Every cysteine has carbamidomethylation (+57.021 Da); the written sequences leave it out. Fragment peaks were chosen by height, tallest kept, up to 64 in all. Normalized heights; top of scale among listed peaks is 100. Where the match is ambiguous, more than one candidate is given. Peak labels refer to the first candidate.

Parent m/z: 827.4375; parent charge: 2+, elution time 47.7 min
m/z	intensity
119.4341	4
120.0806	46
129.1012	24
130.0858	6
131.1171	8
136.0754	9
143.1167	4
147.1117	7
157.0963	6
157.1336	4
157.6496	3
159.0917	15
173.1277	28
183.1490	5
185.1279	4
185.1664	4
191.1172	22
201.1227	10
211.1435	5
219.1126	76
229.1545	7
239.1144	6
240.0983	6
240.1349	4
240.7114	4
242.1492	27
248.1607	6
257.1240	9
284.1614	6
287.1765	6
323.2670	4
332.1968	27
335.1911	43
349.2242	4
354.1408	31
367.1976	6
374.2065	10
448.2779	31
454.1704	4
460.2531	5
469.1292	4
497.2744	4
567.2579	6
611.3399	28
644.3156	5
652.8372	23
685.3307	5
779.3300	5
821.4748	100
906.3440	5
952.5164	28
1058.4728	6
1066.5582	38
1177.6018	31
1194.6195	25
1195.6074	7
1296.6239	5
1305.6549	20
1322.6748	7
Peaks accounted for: 147.1117 (y1 +K); 248.1607 (y2 +T); 335.1911 (y3 +S); 448.2779 (y4 +L); 611.3399 (y5 +Y); 821.4748 (y7 +PL); 952.5164 (y8 +M); 1066.5582 (y9 +N); 1194.6195 (y10 +Q); 1322.6748 (y11 +Q); 219.1126 (b2 +FA); 332.1968 (b3 +L); 460.2531 (b4 +Q); 129.1012 (y1-H2O); 130.0858 (y1-NH3); 1177.6018 (y10-NH3); 1305.6549 (y11-NH3); 652.8372 (y11-H2O++); 685.3307 (b6-NH3); 191.1172 (a2); 157.1336 (internal-AL-CO); 173.1277 (internal-LS-CO); 183.1490 (internal-PL-CO); 185.1279 (internal-AL); 201.1227 (internal-LS); 211.1435 (internal-PL); 242.1492 (internal-LQ); 257.1240 (internal-QQ); 374.2065 (internal-PLY); 120.0806 (imm F); 136.0754 (imm Y)
Putative peptide: FALQQNMPLYLSTK
Chance of being right: 0.99
Modifications: none | Elemental formula: C76H120N18O21S | Monoisotopic mass: 1652.8596 Da | Mass error: +0.5 ppm | Backbone bonds with an ion: 11 of 13 | Organism: Toxoplasma gondii | Precursor neutral mass: 1652.860 Da

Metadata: The biological source of the sample is Toxoplasma gondii GT1. Digestion was done with trypsin. Instrument for these spectra: Q Exactive Plus.